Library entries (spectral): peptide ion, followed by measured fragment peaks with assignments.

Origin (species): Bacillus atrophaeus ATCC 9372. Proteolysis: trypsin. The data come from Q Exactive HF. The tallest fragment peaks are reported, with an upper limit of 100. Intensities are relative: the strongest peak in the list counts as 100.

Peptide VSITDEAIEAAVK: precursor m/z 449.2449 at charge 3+
98.984 = 6,
99.060 = 5,
102.055 = 14 imm(E),
120.081 = 14,
129.102 = 16 y1-H2O,
130.086 = 6 y1-NH3,
136.075 = 42,
143.117 = 9,
147.113 = 15 y1,
157.133 = 7,
173.128 = 14,
175.118 = 18,
183.149 = 18,
197.127 = 10,
201.123 = 7,
211.143 = 9,
215.138 = 13,
217.082 = 5,
243.133 = 6,
246.181 = 15 y2,
272.123 = 11,
277.991 = 7,
282.181 = 7 b3-H2O,
288.201 = 22,
317.219 = 6 y3,
322.487 = 6,
361.026 = 15,
363.024 = 11,
388.192 = 6,
388.254 = 17 y4,
395.144 = 6,
401.286 = 11,
403.229 = 9,
419.667 = 8,
419.728 = 100,
420.223 = 25,
420.719 = 6,
440.739 = 30,
441.231 = 19,
499.285 = 8 y5-H2O,
517.299 = 32 y5,
583.296 = 6,
630.380 = 15 y6,
688.399 = 38,
747.634 = 6,
801.475 = 14,
1014.867 = 5,
1046.523 = 6 y10
Reliability: 99%

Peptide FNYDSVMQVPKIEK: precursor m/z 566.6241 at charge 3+
120.081 = 100 imm(F),
129.102 = 9 y1-H2O,
130.086 = 4 y1-NH3,
136.075 = 19 imm(Y),
147.112 = 6 y1,
155.119 = 2,
159.113 = 4 internal-SV-CO,
175.087 = 4,
175.118 = 6,
177.103 = 3,
180.376 = 2,
187.107 = 4 internal-SV,
199.182 = 2,
217.097 = 20,
217.132 = 3,
226.154 = 9 internal-PK,
234.124 = 6 a2,
235.106 = 10,
245.090 = 13 b2-NH3,
250.118 = 6 internal-NY-CO,
251.102 = 4 internal-YD-CO,
258.146 = 4 y2-H2O,
260.105 = 6 internal-MQ,
262.118 = 21 b2,
274.118 = 2,
275.099 = 3,
276.156 = 5 y2,
278.114 = 4 internal-NY,
279.096 = 6 internal-YD,
284.123 = 5 internal-DSV-H2O,
292.128 = 9,
302.133 = 5 internal-DSV,
315.656 = 2,
348.117 = 5 internal-YDS-H2O,
359.172 = 3 internal-VMQ,
366.131 = 3 internal-YDS,
380.158 = 6,
389.237 = 4 y3,
419.190 = 3,
423.234 = 4,
433.170 = 4 internal-DSVM,
437.194 = 2,
445.135 = 2,
447.184 = 3,
451.200 = 4,
468.279 = 4 internal-PKIE,
486.282 = 2,
486.778 = 5 y8²⁺,
523.183 = 4 b4-NH3,
562.223 = 3,
577.214 = 2,
579.828 = 5 y10²⁺,
596.378 = 4 y5-H2O,
608.416 = 2,
614.385 = 49 y5,
618.303 = 3,
637.340 = 7 y11²⁺,
648.302 = 3,
665.334 = 8,
676.314 = 3,
713.454 = 14 y6,
718.872 = 5 y12²⁺,
719.366 = 6,
736.367 = 6,
767.378 = 2 b13-H2O²⁺,
775.402 = 6,
775.880 = 3,
816.215 = 3,
817.226 = 3,
824.485 = 7 y7-NH3,
841.507 = 11 y7,
847.238 = 3,
849.256 = 3,
850.234 = 3,
972.555 = 22 y8,
975.546 = 2,
1071.620 = 2 y9,
1072.611 = 3,
1158.641 = 4 y10,
1273.654 = 3
Reliability: 99%

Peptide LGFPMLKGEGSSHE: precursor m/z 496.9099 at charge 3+
104.054 = 3 imm(M),
106.086 = 3,
110.071 = 15 imm(H),
120.081 = 100 imm(F),
129.102 = 26,
130.066 = 4,
130.086 = 3,
136.075 = 9,
138.028 = 2,
143.118 = 9 a2,
147.113 = 8,
148.060 = 4 y1,
153.101 = 10 b2-H2O,
171.113 = 12 b2,
173.092 = 5,
175.118 = 4,
177.101 = 5 internal-GF-CO,
185.164 = 16,
187.107 = 3,
201.105 = 12 internal-PM-CO,
201.123 = 3,
205.097 = 3 internal-GF,
208.218 = 2,
213.159 = 4,
215.140 = 3,
217.136 = 4,
229.100 = 23 internal-PM,
231.097 = 2,
242.186 = 6 internal-LK,
245.129 = 3 internal-FP,
273.157 = 3,
285.118 = 9 y2,
302.146 = 2,
303.213 = 3,
318.182 = 4 b3,
324.965 = 2,
332.835 = 3,
342.182 = 9 internal-PML,
391.186 = 14 y11³⁺,
391.849 = 5,
415.684 = 6 y8²⁺,
437.713 = 4,
445.502 = 3,
469.811 = 2,
470.275 = 3 internal-PMLK,
472.224 = 6 y9²⁺,
489.742 = 3,
498.746 = 8,
512.746 = 7,
513.238 = 5,
516.201 = 9 y5,
521.754 = 4,
522.746 = 3,
537.744 = 11 y10²⁺,
545.304 = 9,
545.797 = 4,
577.262 = 4 y11-H2O²⁺,
586.273 = 44 y11²⁺,
595.315 = 3,
602.820 = 6,
638.336 = 26,
659.808 = 4 y12²⁺,
679.807 = 3 y13-NH3²⁺,
687.867 = 5,
688.321 = 4 y13²⁺,
688.844 = 2,
702.265 = 26 y7,
818.396 = 2,
830.362 = 16 y8,
831.355 = 6,
943.446 = 14 y9,
1074.486 = 6 y10,
1171.519 = 4
Reliability: 99%